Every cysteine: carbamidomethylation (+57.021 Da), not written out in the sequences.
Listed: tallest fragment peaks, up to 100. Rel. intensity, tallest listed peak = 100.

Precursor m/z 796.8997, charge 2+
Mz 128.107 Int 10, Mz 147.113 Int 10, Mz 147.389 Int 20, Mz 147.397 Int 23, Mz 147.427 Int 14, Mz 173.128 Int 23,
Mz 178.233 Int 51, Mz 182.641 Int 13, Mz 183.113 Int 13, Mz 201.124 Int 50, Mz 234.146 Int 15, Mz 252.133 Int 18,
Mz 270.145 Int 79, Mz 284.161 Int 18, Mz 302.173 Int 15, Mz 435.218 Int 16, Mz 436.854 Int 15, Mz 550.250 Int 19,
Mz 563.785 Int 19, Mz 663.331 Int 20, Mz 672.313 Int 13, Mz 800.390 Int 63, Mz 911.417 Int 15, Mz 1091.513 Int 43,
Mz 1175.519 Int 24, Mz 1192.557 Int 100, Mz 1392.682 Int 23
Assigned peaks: y1 (147.113), y2 (234.146), y4 (435.218), y5 (550.250), y6 (663.331), y7 (800.390), y9 (1091.513), y10 (1192.557), y12 (1392.682), b2 (201.124), y8-17 (911.417), y10-17 (1175.519), b2-18 (183.113), b3-18 (270.145), a2 (173.128), int. TSI-18 (284.161), int. TSI (302.173)
Peptide: VTSITYQHLDSNSK
Probability correct: 99%
Modified residues: none
Theoretical neutral mass: 1591.7842 Da
Precursor mass error: +0.4 ppm
Matched intensity: 73%
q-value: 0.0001
Protein: 28S ribosomal protein S22, mitochondrial (LOC113491756, A0A7E5V8U9)
Protein positions: 227-240
Organism: Trichoplusia ni
Neutral mass: 1591.785 Da
Stretches of unproven order: V1-T2, S3-I4, Y6-Q7, S11-N12

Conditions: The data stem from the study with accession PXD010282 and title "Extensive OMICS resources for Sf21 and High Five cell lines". Species listed for the study: Spodoptera frugiperda and Trichoplusia ni. Recorded for this sample: strain: High Five; material: cells; extract: tryptic peptides, high pH reversed-phase prefractionated; method: MaxQuant Andromeda peak list, HCD FTMS. Protein digestion was performed with trypsin. Processing: isotope clusters collapsed and converted to charge 1; other peaks left as measured.